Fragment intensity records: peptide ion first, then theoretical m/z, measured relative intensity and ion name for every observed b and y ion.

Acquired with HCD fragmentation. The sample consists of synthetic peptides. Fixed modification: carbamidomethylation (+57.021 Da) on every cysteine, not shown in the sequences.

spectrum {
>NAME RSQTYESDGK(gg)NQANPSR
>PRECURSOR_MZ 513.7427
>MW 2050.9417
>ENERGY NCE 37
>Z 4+
175.119[12] = y1+
180.106[5] = y3++
186.603[3] = b3++
237.127[5] = y4++
244.140[9] = b2+
262.151[6] = y2+
359.204[69] = y3+
372.199[18] = b3+
473.247[100] = y4+
484.209[6] = b8++
544.284[26] = y5+
636.310[27] = b5+
644.305[2] = y11++
672.342[11] = y6+
765.353[15] = b6+
786.385[28] = y7+
967.412[4] = b8+
1024.433[4] = b9+
1085.545[2] = y9+
}

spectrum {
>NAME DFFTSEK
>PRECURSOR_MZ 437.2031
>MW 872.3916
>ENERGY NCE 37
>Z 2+
147.113[88] = y1+
263.103[22] = b2+
276.155[41] = y2+
363.187[100] = y3+
464.235[84] = y4+
611.304[72] = y5+
}

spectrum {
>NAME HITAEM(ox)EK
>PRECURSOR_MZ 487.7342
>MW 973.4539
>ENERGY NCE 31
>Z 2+
147.113[14] = y1+
251.150[86] = b2+
276.155[6] = y2+
350.160[2] = b6++
352.198[5] = b3+
423.191[11] = y3+
423.235[2] = b4+
552.278[10] = b5+
623.271[11] = y5+
699.313[5] = b6+
724.318[100] = y6+
828.356[6] = b7+
837.402[34] = y7+
}

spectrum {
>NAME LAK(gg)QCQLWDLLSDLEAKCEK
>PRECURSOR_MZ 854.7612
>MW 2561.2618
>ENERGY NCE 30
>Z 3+
147.113[11] = y1+
185.128[14] = b2+
427.266[65] = b3+
436.186[23] = y3+
540.255[14] = y9++
555.325[10] = b4+
564.281[20] = y4+
571.792[7] = b8++
596.798[24] = y10++
629.306[42] = b9++
635.318[36] = y5+
653.340[18] = y11++
685.848[13] = b10++
710.853[10] = y12++
715.356[5] = b5+
742.390[6] = b11++
764.361[27] = y6+
803.893[12] = y13++
843.414[26] = b6+
860.435[8] = y14++
877.445[24] = y7+
924.464[13] = y15++
956.498[19] = b7+
992.472[29] = y8+
1004.479[41] = y16++
1068.509[31] = y17++
1079.504[100] = y9+
1189.578[13] = y18++
1192.588[37] = y10+
1257.604[9] = b9+
1305.672[11] = y11+
1420.699[17] = y12+
1606.778[8] = y13+
}

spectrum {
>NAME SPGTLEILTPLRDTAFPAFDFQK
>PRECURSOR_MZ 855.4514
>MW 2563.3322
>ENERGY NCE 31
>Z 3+
147.113[26] = y1+
185.092[40] = b2+
242.114[29] = b3+
275.171[20] = y2+
343.161[45] = b4+
422.240[60] = y3+
426.716[10] = y7++
456.245[20] = b5+
500.250[6] = y8++
537.267[23] = y4+
585.288[36] = b6+
586.293[9] = y10++
684.335[19] = y5+
698.372[20] = b7+
747.912[6] = b14++
755.372[9] = y6+
783.430[7] = b15++
826.925[57] = y14++
852.425[90] = y7+
856.965[8] = b16++
877.449[67] = y15++
912.504[8] = b9+
933.991[88] = y16++
990.533[76] = y17++
999.493[17] = y8+
1055.054[100] = y18++
1070.531[11] = y9+
1111.596[67] = y19++
1162.120[25] = y20++
1171.578[7] = y10+
1190.631[48] = y21++
1286.605[5] = y11+
1652.843[4] = y14+
1712.922[5] = b16+
}

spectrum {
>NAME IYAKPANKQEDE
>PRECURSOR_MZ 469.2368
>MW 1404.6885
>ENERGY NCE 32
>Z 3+
148.060[15] = y1+
263.087[10] = y2+
277.155[9] = b2+
392.130[1] = y3+
465.712[40] = y8++
520.189[2] = y4+
529.759[28] = y9++
565.278[15] = y10++
629.825[2] = b11++
646.810[35] = y11++
648.284[8] = y5+
762.326[11] = y6+
833.364[8] = y7+
930.416[100] = y8+
1058.511[4] = y9+
1129.548[1] = y10+
}

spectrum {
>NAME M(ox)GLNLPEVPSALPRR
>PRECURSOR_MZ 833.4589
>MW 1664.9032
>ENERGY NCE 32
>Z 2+
175.119[54] = y1+
205.064[20] = b2+
318.148[27] = b3+
428.273[12] = y3+
432.191[45] = b4+
448.277[21] = y8++
541.357[5] = y4+
545.275[60] = b5+
561.325[83] = y10++
617.867[28] = y11++
674.888[22] = y12++
731.430[19] = y13++
759.941[36] = y14++
771.371[5] = b7+
796.479[58] = y7+
870.439[15] = b8+
895.547[41] = y8+
1121.643[100] = y10+
1348.770[5] = y12+
}

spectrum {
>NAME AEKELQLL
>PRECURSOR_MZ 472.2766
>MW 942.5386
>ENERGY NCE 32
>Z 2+
132.102[100] = y1+
201.087[36] = b2+
245.186[73] = y2+
329.182[15] = b3+
350.187[20] = b6++
373.245[11] = y3+
406.729[4] = b7++
458.225[39] = b4+
571.309[52] = b5+
699.367[94] = b6+
743.466[34] = y6+
812.451[28] = b7+
872.509[4] = y7+
}

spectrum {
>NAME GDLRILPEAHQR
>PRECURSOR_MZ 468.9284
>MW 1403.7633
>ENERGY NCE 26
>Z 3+
175.119[13] = y1+
220.622[43] = y3++
256.140[74] = y4++
278.166[9] = b5++
303.178[35] = y2+
334.708[17] = b6++
369.188[100] = y6++
383.235[26] = b7++
425.730[9] = y7++
440.236[65] = y3+
442.241[26] = b4+
447.756[9] = b8++
483.274[4] = b9++
511.274[78] = y4+
551.804[9] = b10++
555.325[61] = b5+
616.865[9] = y10++
640.316[43] = y5+
668.409[100] = b6+
737.369[100] = y6+
894.504[43] = b8+
965.541[17] = b9+
}